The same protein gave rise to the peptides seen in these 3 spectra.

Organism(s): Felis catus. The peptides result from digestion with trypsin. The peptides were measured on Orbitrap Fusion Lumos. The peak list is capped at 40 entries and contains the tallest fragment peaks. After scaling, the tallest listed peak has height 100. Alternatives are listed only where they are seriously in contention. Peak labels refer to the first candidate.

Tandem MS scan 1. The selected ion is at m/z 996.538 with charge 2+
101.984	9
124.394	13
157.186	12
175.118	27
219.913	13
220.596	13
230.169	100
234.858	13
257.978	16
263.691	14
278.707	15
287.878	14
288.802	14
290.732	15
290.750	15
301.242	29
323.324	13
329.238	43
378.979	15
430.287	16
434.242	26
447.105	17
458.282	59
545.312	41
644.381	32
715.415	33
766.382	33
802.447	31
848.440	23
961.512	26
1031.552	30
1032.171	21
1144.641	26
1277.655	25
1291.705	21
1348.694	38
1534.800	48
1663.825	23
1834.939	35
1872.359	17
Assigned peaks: y1 +R (175.12) | y7 (848.44) | y8 +L (961.51) | y11 +STQ (1277.66) | y12 +A (1348.69) | y14 +SV (1534.80) | y15 +E (1663.83) | b1 +[TMT6plex]-V (329.24) | b2 +E (458.28) | b3 +S (545.31) | b4 +V (644.38) | b5 +A (715.42) | b6 +S (802.45) | b8 +TQ (1031.55) | b9 +L (1144.64) | b10 +F (1291.71) | a1 (301.24) | a2 (430.29) | cleaved tag (230.17)
Suggested sequence: [TMT6plex]-VESVASTQLFQVQGNR (prob. 99%)

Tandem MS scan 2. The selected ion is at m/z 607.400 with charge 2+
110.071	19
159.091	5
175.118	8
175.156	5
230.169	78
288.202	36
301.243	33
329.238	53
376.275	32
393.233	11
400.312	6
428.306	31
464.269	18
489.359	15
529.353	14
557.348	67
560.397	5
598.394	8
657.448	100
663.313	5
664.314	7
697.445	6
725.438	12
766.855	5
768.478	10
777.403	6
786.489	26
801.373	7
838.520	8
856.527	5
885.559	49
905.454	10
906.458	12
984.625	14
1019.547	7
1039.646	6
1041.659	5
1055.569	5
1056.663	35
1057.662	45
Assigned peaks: y1 +K[TMT6plex] (376.28) | y2 +L (489.36) | y3 +A (560.40) | y4 +P (657.45) | y5 +E (786.49) | y6 +V (885.56) | b1 +[TMT6plex]-V (329.24) | b2 +V (428.31) | b3 +E (557.35) | b5 +PA (725.44) | b6 +L (838.52) | y5-H2O (768.48) | a1 (301.24) | a2 (400.31) | a3 (529.35) | a5 (697.45) | p-H2O++ (598.39) | cleaved tag (230.17)
Suggested sequence: [TMT6plex]-VVEPALK[TMT6plex] (prob. 99%)

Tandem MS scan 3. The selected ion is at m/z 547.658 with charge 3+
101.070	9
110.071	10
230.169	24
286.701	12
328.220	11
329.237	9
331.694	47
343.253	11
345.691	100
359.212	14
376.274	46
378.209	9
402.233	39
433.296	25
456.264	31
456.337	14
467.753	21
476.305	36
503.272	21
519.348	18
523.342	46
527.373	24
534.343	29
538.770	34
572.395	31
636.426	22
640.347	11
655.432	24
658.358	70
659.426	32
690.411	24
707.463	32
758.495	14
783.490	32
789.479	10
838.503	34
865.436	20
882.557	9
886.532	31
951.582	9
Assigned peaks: y1 +K[TMT6plex] (376.27) | y2 +F (523.34) | y3 +I (636.43) | y4 +A (707.46) | y5 +M (838.50) | y6 +L (951.58) | b1 +[TMT6plex]-E (359.21) | b2 +P (456.26) | b4++ +PH (345.69) | b5++ +L (402.23) | b6++ +M (467.75) | b7++ +A (503.27) | immonium H (110.07) | cleaved tag (230.17)
Suggested sequence: [TMT6plex]-EPPHLMAIFK[TMT6plex] (prob. 99%)
Probable co-eluting peptide: [TMT6plex]-LEEGPPVTTVLTR (3+, m/z 547.65): b4 (658.36) | y6 (690.41) | y7 (789.48) | y8 (886.53)

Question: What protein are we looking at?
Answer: Villin-1 (VIL1, A0ABI7YPH3).

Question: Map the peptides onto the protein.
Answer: VVEPALK (244-250), EPPHLMAIFK (484-493), VESVASTQLFQVQGNR (509-524).

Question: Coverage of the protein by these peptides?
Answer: 33/827 residues (4%).